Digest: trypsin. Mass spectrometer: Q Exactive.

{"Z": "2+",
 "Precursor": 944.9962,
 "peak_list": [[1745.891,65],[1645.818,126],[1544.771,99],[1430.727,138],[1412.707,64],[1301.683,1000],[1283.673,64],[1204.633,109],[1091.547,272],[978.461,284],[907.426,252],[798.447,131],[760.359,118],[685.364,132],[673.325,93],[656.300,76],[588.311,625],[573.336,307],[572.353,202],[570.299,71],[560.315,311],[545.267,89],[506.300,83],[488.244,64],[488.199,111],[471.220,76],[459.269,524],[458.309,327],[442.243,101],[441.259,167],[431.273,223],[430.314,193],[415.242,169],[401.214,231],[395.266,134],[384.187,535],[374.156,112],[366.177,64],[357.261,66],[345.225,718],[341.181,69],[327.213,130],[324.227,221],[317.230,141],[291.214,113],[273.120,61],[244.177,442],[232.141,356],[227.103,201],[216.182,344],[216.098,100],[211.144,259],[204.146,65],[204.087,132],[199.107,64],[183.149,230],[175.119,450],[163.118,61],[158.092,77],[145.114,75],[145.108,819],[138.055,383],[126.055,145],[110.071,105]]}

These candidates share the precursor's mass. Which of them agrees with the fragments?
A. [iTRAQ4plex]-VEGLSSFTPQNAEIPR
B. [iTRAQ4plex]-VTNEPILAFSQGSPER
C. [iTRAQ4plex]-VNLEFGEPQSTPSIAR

[iTRAQ4plex]-VTNEPILAFSQGSPER, labeled B. Matching the b and y ions to the spectrum gives 3 for A, 20 for B and 3 for C.

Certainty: 99%
Assignments: 145.108 tag ion; 158.092 y(1)-NH3; 175.119 y(1); 183.149 PI-CO internal; 199.107 EP-CO internal; 211.144 PI internal; 216.098 TN internal; 216.182 a(1); 227.103 EP internal; 244.177 b(1); 273.120 SQG internal; 317.230 a(2); 324.227 PIL internal; 327.213 b(2)-H2O; 345.225 b(2); 384.187 y(3)-NH3; 395.266 PILA internal; 401.214 y(3); 431.273 a(3); 441.259 b(3)-H2O; 442.243 b(3)-NH3; 459.269 b(3); 471.220 y(4)-NH3; 488.244 y(4); 545.267 y(5); 560.315 a(4); 570.299 b(4)-H2O; 588.311 b(4); 656.300 y(6)-NH3; 673.325 y(6); 685.364 b(5); 760.359 y(7); 798.447 b(6); 907.426 y(8); 978.461 y(9); 1091.547 y(10); 1204.633 y(11); 1283.673 y(12)-H2O; 1301.683 y(12); 1412.707 y(13)-H2O; 1430.727 y(13); 1544.771 y(14); 1645.818 y(15)